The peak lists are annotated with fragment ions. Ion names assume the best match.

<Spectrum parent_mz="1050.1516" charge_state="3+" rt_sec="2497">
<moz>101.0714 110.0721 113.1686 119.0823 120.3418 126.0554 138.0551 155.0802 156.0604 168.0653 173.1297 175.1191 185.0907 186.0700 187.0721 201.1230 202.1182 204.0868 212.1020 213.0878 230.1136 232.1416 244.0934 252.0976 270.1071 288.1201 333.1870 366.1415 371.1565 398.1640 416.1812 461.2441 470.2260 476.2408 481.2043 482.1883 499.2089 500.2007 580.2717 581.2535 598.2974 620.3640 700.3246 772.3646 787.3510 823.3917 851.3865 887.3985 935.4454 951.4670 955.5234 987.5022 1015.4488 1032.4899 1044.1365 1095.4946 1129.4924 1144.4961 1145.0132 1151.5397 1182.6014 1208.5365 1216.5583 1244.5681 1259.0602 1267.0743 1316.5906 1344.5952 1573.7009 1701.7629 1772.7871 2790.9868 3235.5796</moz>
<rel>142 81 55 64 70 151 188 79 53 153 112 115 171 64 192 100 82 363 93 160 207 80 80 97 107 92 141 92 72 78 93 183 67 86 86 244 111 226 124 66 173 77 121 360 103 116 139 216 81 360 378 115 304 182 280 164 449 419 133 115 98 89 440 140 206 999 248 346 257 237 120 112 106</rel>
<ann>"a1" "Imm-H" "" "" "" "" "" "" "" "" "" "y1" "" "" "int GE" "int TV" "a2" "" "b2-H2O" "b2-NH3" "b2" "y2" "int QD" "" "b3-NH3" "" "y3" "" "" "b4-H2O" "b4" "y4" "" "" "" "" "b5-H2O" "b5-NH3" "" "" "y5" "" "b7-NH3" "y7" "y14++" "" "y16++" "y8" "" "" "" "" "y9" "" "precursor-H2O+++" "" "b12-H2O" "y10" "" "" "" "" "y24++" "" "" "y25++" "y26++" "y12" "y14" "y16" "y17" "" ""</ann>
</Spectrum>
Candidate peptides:
1) QTGETVTGSGTQTQAGATQTVEQDSSHQTGR (99%)
Modifications: none
Chemical formula: C123H202N42O55
Monoisotopic mass: 3147.4301 Da
Bonds covered: 18 of 30
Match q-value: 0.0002
Protein: Cornulin (CRNN, Q9UBG3)
Measured neutral mass: 3147.433 Da
Stretches of unproven order: Q1-T2, G3-E4, G8-Q14, G16-A17, T18-Q19, T20-V21

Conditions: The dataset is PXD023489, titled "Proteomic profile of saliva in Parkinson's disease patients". Sample origin: Homo sapiens. The sample was digested using trypsin. These spectra were measured on Q Exactive.